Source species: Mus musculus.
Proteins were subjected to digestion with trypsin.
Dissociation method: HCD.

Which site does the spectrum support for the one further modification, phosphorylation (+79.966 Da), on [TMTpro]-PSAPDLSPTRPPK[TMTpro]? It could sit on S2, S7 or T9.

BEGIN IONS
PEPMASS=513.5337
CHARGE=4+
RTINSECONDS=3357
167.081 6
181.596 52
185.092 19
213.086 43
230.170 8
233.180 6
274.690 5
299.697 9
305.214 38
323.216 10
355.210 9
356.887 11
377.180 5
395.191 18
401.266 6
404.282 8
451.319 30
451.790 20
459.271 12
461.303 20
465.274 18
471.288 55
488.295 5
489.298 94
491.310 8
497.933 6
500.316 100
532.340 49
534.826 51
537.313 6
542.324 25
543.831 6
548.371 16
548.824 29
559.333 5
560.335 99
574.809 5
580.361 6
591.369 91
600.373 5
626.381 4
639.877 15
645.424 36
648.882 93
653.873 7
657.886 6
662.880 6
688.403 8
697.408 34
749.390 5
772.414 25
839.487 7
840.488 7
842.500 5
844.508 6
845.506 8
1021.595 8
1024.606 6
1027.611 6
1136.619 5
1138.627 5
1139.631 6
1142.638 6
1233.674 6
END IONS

Assigned site S7: [TMTpro]-PSAPDLS[Phospho]PTRPPK[TMTpro]. Placement on S7 fits y5++ at 451.790 and y6++ at 500.316; placement on T9 does not. b2 at 489.298, b3 at 560.335 and b5 at 772.414: consistent with S7, not with S2.

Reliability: 0.99
Fragment annotation:
- y1, 451.319
- y2, 548.371
- y2++, 274.690
- y3, 645.424
- y3++, 323.216
- y4++, 401.266
- y5++, 451.790
- y6++, 500.316
- y10+++, 497.933
- b2, 489.298
- b3, 560.335
- b5, 772.414
- y6-H2O++, 491.310
- y7-H3PO4++, 534.826
- y7-H2O++, 574.809
- y8-H3PO4++, 591.369
- y9-H3PO4++, 648.882
- y10-H3PO4++, 697.408
- b2-H2O, 471.288
- b3-H2O, 542.324
- a2, 461.303
- a3, 532.340
- internal PD-CO, 185.092
- internal PD, 213.086
- internal PTR, 355.210
- whole tag, 305.214